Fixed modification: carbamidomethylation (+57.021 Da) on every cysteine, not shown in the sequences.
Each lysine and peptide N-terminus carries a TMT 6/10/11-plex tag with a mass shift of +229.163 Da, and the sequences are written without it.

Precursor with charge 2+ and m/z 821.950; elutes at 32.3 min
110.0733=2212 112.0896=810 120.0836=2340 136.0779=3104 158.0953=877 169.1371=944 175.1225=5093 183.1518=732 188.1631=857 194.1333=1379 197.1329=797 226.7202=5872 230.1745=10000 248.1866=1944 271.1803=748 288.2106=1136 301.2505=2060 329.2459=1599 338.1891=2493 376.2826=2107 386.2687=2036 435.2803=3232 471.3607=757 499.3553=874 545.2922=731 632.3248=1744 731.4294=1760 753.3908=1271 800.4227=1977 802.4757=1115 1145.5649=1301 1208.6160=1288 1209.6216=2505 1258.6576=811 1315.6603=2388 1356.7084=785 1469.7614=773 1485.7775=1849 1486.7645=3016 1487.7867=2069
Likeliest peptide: VGLGGTSYEDFIR (50%) / GETTLASFGDFLR (50%)
Interpreted peaks for the first candidate: imm R-NH3 = 112.0896; imm F = 120.0836; imm Y = 136.0779; y1-NH3 = 158.0953; y1 = 175.1225; cleaved tag = 230.1745; y2-NH3 = 271.1803; y2 = 288.2106; a1 = 301.2505; b1 = 329.2459; b2 = 386.2687; y3 = 435.2803; a3 = 471.3607; b3 = 499.3553; b10 = 1208.6160

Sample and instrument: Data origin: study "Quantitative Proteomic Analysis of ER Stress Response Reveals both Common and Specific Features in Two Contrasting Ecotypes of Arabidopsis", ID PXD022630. Species sampled: Arabidopsis thaliana. The enzyme used for digestion was trypsin. Fragmentation by HCD; spectra measured on Q Exactive.